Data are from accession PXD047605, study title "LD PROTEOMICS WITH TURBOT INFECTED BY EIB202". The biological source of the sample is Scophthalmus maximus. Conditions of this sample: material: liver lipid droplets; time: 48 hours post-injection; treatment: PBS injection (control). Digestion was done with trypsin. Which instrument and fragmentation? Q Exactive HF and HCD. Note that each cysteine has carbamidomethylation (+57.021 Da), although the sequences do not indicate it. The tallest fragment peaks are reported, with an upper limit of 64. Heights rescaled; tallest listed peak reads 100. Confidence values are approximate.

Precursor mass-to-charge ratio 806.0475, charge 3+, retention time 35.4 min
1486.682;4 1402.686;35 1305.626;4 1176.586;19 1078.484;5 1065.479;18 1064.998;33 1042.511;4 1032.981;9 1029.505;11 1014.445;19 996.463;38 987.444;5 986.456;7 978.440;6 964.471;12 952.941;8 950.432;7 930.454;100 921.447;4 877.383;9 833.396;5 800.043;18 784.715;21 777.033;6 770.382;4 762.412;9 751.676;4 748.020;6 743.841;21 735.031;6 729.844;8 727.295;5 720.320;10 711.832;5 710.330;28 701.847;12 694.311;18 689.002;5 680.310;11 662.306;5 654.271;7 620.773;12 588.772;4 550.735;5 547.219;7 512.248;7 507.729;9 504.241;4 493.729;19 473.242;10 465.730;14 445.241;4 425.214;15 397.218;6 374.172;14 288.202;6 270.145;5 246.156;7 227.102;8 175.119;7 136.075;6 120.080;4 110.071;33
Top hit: SSIHSFM(+15.99)AHPEFVPLSEEEAR
Reliability: 0.99
Mods: oxidation on M7
Formula: C106H158N28O35S
Monoisotopic mass: 2415.1165 Da
Mass error: +1.7 ppm
Share of listed intensity explained: 75%
Identified fragments:
- y8, 930.454
- y17^2, 996.463
- y12, 1402.686
- H immonium, 110.071
- y18^2, 1064.998
- y18^3, 710.330
- b13^2, 743.841
- precursor-CH4SO^3, 784.715
- b9, 1014.445
- y10, 1176.586
- b12^2, 694.311
- precursor-H2O^3, 800.043
- b4, 425.214
- y8^2, 465.730
- internal PEF, 374.172
- b11^2, 620.773
- y12^2, 701.847
- internal PEFV, 473.242
- y6, 720.320
- b9^2, 507.729
- b8, 877.383
- y16^2, 952.941
- internal PE, 227.102
- y2, 246.156
- b5, 512.248
- y1, 175.119
- a9, 986.456
- a4, 397.218
- y19^3, 748.020
- y20^3, 777.033
- b3-H2O, 270.145
- y17-H2O^2, 987.444
- y7, 833.396
- b13, 1486.682
- y13^2, 770.382
- F immonium, 120.080
- y4, 504.241
- y11, 1305.626